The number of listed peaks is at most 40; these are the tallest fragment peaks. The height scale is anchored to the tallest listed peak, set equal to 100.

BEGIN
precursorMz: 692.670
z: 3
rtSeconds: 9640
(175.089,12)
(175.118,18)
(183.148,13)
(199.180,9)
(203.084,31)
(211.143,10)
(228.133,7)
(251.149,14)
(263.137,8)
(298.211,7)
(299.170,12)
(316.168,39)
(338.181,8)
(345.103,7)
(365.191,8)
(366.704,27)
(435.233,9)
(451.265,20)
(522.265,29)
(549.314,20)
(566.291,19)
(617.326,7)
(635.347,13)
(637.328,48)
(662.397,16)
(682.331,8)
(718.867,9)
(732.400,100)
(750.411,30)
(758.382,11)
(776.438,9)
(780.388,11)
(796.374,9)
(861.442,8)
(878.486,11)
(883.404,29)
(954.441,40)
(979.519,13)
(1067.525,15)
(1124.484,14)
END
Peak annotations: 175.12 -> y1, 228.13 -> int NL, 251.15 -> b2, 298.21 -> int LAL, 299.17 -> int NLA, 338.18 -> y2, 365.19 -> b3, 366.70 -> y6-H2O^2, 451.27 -> y3, 549.31 -> b5, 566.29 -> y4, 637.33 -> y5, 662.40 -> b6, 732.40 -> y6-H2O, 750.41 -> y6, 861.44 -> y7-NH3, 979.52 -> y8
Putative peptide: IHNLALN[+0.9840]C[+57.0215]C[+57.0215]TQLADLYR (confidence 0.55) or IHNLALNC[+57.0215]C[+57.0215]TQLADLYR isolated at M+1 (confidence 0.25) or IHNLALNC[+57.0215]C[+57.0215]TQ[+0.9840]LADLYR (confidence 0.15)
Protein match: Protein transport protein Sec24C (SEC24C, P53992)
Taxon: Homo sapiens

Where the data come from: Source organism: Homo sapiens. Tandem mass spectra were obtained by HCD.